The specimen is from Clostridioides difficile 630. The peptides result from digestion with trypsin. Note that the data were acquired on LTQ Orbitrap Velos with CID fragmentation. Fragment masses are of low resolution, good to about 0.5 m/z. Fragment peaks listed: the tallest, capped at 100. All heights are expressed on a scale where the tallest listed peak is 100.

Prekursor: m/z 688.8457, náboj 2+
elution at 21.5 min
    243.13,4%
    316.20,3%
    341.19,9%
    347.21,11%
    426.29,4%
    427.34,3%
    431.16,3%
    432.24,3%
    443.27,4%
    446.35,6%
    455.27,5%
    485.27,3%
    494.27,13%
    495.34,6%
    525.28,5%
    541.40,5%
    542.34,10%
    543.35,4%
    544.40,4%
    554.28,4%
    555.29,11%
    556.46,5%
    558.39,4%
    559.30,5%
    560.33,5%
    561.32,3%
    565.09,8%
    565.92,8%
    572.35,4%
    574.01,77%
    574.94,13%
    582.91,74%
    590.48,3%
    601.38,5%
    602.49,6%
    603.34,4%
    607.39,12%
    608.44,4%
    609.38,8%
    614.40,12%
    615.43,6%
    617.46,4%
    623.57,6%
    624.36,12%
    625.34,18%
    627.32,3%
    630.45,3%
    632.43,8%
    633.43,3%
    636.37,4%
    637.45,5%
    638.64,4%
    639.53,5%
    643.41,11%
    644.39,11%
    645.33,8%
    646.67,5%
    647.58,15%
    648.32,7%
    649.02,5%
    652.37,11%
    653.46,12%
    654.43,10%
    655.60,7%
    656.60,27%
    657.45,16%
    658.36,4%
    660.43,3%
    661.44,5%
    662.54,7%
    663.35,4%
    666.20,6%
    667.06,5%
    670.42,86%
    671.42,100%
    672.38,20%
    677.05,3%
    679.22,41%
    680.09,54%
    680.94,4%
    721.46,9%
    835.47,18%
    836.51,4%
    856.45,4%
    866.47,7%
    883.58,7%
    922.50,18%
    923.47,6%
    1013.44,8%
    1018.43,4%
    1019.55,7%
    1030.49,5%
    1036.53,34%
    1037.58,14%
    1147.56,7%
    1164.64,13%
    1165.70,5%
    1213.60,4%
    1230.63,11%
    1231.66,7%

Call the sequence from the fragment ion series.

Precursor m/z 688.8457, charge 2+, neutral mass 1375.677 Da.

In the y series, reading runs from the C-terminus and begins at water plus a proton (19.018):
y? 347.21: +328.19 = a gap that this step does not resolve
y? 494.27: +147.06 = a mass that would fit F, or M(+15.99)
y? 607.39: +113.12 = L/I
y? 721.46: +114.07 = N
y? 835.47: +114.01 = N
y? 922.50: +87.03 = S
y? 1036.53: +114.03 = N
y? 1164.64: +128.11 = K/Q
Last y ion to whole peptide (MH+): 212.04 = a gap that may be D + P, or L/I + V (this step gives no order)

b fragments, read from the N-terminus, starting with one proton (1.007):
b? 341.19: +340.18 = a gap that this step does not resolve
b? 455.27: +114.08 = N
b? 542.34: +87.07 = S
b? 883.58: +341.24 = a gap that this step does not resolve
b? 1030.49: +146.91 = a mass that would fit F, or M(+15.99)
b? 1230.63: +200.14 = a gap that may be A + E, or C + P, or L/I + S, or T + V (this step gives no order)
How far from the last b ion to MH+ minus water? 128.04 = K/Q

Reading, N- to C-terminus: <212.04>(K/Q)NSNNL<146.91><200.14>(K/Q) (unresolved stretches are given as masses). L stands for leucine or isoleucine, which have the same mass.

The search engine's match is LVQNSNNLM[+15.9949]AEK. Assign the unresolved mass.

212.04 = LV (calculated 212.152)
146.91 = M[+15.9949] (calculated 147.035)
200.14 = AE (calculated 200.080)
The peptide's calculated mass is 1375.677 Da.

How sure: 0.99
Annotation: 347.21 y3, 494.27 y4, 607.39 y5, 721.46 y6, 835.47 y7, 922.50 y8, 1036.53 y9, 1164.64 y10, 582.91 y10^2, 341.19 b3, 455.27 b4, 542.34 b5, 883.58 b8, 1030.49 b9, 1230.63 b11, 1018.43 y9-H2O, 1019.55 y9-NH3, 1147.56 y10-NH3, 574.01 y10-H2O^2, 525.28 b5-NH3, 866.47 b8-NH3, 1013.44 b9-NH3, 1213.60 b11-NH3, 680.09 p-H2O^2, 495.34 y4+i, 543.35 b5+i, 608.44 y5+i, 836.51 y7+i, 923.47 y8+i, 1037.58 y9+i, 1165.70 y10+i, 1231.66 b11+i